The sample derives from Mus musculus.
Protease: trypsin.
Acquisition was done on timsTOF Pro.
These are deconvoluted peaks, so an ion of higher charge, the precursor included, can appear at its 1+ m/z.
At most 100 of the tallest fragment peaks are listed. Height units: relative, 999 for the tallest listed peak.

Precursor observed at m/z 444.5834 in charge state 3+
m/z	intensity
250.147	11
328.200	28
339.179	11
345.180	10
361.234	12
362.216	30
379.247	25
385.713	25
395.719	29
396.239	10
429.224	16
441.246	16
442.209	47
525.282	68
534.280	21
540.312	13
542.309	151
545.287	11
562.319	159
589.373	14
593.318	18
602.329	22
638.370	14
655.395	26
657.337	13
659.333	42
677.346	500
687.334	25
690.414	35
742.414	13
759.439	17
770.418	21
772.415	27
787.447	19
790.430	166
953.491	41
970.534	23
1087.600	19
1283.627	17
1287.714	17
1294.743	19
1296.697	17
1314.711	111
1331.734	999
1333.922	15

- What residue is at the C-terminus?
  Lysine, symbol K.

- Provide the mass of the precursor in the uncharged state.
  Neutral mass = 3 × (m/z − 1.00728) = 1330.728 Da.

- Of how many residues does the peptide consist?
  10 amino acid residues.

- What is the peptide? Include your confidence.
  KHIYIDK(lac)NTK
Confidence: 0.90

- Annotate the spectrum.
  b5^2	328.200
y5^2	339.179
y3-NH3	345.180
b3-H2O	361.234
b3-NH3	362.216
b3	379.247
b6^2	385.713
y6^2	395.719
b4-NH3	525.282
b8-NH3^2	534.280
b4	542.309
y4-NH3	545.287
y4	562.319
b9^2	593.318
y9^2	602.329
b5-NH3	638.370
b5	655.395
y5-H2O	659.333
y5	677.346
b6	770.418
y6-H2O	772.415
y6	790.430
y7	953.491
b7	970.534
precursor	1331.734

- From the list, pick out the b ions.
  b3, b4, b5, b6, b7 and b9.